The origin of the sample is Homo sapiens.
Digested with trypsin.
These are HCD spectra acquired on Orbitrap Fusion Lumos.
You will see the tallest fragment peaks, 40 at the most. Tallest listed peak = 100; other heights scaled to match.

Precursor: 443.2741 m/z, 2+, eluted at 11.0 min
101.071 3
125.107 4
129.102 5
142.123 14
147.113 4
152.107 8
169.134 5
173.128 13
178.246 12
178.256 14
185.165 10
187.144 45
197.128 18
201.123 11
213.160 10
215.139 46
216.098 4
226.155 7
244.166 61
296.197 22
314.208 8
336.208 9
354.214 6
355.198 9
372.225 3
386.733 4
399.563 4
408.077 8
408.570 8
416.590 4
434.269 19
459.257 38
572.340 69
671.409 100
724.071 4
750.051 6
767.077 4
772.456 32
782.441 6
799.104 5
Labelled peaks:
147.11 y1
244.17 y2
372.23 y3
459.26 y4
572.34 y5
671.41 y6
336.21 y6²⁺
772.46 y7
386.73 y7²⁺
215.14 b2
314.21 b3
129.10 y1-H2O
226.16 y2-H2O
354.21 y3-H2O
355.20 y3-NH3
197.13 b2-H2O
296.20 b3-H2O
187.14 a2
434.27 precursor-H2O²⁺
173.13 int(TV-CO)
185.17 int(VL-CO)
201.12 int(TV)
213.16 int(VL)
216.10 int(SQ)
101.07 Q immonium
Proposed sequence: LTVLSQPK
Confidence in the match: high
Next best: none found
Modified residues: none; Theoretical neutral mass: 884.5331 Da; Error: +0.6 ppm; Matched intensity: 84%; Cleavages seen: 7 of 7; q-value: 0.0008; Organism: Homo sapiens; Observed mass: 884.534 Da; Peptide ends: one end was not made by the enzyme; Order not shown by the fragments: none